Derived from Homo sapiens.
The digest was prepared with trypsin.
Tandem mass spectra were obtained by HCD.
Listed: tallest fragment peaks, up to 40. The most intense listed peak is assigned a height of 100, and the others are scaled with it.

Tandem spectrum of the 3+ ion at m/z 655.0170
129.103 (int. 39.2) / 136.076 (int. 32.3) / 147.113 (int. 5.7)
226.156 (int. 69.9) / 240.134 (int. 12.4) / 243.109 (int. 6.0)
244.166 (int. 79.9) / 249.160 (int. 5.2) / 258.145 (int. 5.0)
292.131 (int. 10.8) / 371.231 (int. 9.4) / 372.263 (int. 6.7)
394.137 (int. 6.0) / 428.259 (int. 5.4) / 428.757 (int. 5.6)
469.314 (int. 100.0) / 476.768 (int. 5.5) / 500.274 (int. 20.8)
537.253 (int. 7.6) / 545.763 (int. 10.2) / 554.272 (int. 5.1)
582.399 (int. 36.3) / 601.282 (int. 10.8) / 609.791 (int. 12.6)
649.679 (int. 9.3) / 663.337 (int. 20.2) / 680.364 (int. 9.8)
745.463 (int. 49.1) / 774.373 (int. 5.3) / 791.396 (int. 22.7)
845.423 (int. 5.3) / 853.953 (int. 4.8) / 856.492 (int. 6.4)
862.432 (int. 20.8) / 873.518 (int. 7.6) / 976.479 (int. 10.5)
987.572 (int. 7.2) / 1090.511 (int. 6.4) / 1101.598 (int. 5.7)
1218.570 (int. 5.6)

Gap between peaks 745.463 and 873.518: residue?
That is a gap of 128.055, so it matches glutamine (Q) (residue mass 128.059).

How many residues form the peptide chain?
16 residues.

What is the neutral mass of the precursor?
In daltons, 1962.029, from (m/z − 1.00728) × 3.

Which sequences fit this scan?
#1 KELEYQANNQYIPKPK (secure, 99%)

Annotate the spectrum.
147.113: y1 | 244.166: y2 | 372.263: y3 | 469.314: y4 | 582.399: y5 | 745.463: y6 | 873.518: y7 | 987.572: y8 | 1101.598: y9 | 258.145: b2 | 371.231: b3 | 500.274: b4 | 663.337: b5 | 791.396: b6 | 862.432: b7 | 976.479: b8 | 1090.511: b9 | 545.763: b9++ | 1218.570: b10 | 609.791: b10++ | 129.103: y1-H2O | 226.156: y2-H2O | 856.492: y7-NH3 | 428.757: y7-NH3++ | 240.134: b2-H2O | 774.373: b6-NH3 | 537.253: b9-NH3++ | 601.282: b10-NH3++ | 243.109: internal NQ | 292.131: internal YQ | 136.076: immonium Y

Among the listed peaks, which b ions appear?
b2, b3, b4, b5, b6, b7, b8, b9 and b10.

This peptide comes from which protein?
UDP-glucuronic acid decarboxylase 1 (UXS1, Q8NBZ7), residues 393 to 408.

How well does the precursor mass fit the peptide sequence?
Taking 655.0143 as the calculated m/z, the error equals +4.1 ppm.

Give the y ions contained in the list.
y1, y2, y3, y4, y5, y6, y7, y8 and y9.